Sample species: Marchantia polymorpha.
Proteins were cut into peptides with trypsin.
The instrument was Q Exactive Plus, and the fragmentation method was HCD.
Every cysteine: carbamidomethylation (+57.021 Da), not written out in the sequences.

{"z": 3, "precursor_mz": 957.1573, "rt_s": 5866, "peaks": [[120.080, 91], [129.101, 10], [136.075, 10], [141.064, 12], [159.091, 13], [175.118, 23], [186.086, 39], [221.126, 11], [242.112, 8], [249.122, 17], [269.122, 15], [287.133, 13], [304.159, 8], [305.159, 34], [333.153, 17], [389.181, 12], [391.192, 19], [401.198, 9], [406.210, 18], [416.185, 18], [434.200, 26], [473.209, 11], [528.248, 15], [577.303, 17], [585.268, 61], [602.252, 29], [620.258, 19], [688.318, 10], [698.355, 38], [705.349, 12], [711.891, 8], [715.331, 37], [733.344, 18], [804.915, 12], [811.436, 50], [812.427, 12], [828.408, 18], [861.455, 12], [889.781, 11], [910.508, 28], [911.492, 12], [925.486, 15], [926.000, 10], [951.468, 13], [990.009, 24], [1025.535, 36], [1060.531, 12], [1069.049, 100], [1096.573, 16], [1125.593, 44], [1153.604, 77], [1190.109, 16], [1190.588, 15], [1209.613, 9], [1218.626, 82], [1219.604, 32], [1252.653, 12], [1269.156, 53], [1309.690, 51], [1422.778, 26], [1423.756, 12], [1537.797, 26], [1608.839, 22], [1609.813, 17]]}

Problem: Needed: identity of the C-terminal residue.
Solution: R, that is, arginine.

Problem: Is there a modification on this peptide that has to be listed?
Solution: No, none to report.

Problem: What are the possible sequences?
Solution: GGAFTGEISAEQLADLGVGWVILGHSER (0.99)

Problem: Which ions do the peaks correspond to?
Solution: [(120.080, "imm F"), (159.091, "imm W"), (175.118, "y1"), (186.086, "b3"), (221.126, "FT-CO internal"), (249.122, "FT internal"), (287.133, "y2-NH3"), (304.159, "y2"), (305.159, "a4"), (333.153, "b4"), (391.192, "y3"), (401.198, "TGEI internal"), (416.185, "b5-H2O"), (434.200, "b5"), (473.209, "b6-H2O"), (528.248, "y4"), (577.303, "y10++"), (585.268, "y5"), (602.252, "b7-H2O"), (620.258, "b7"), (698.355, "y6"), (705.349, "a8"), (711.891, "y13++"), (715.331, "b8-H2O"), (733.344, "b8"), (804.915, "y15++"), (811.436, "y7"), (861.455, "y16++"), (910.508, "y8"), (925.486, "y17++"), (951.468, "prec-NH3+++"), (990.009, "y18++"), (1025.535, "y19++"), (1060.531, "y20-NH3++"), (1069.049, "y20++"), (1096.573, "y9"), (1125.593, "y21++"), (1153.604, "y10"), (1190.109, "y22++"), (1209.613, "y23-H2O++"), (1218.626, "y23++"), (1252.653, "y11"), (1269.156, "y24++"), (1309.690, "y12"), (1422.778, "y13"), (1537.797, "y14"), (1608.839, "y15")]

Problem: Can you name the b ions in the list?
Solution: b3, b4, b5, b7 and b8.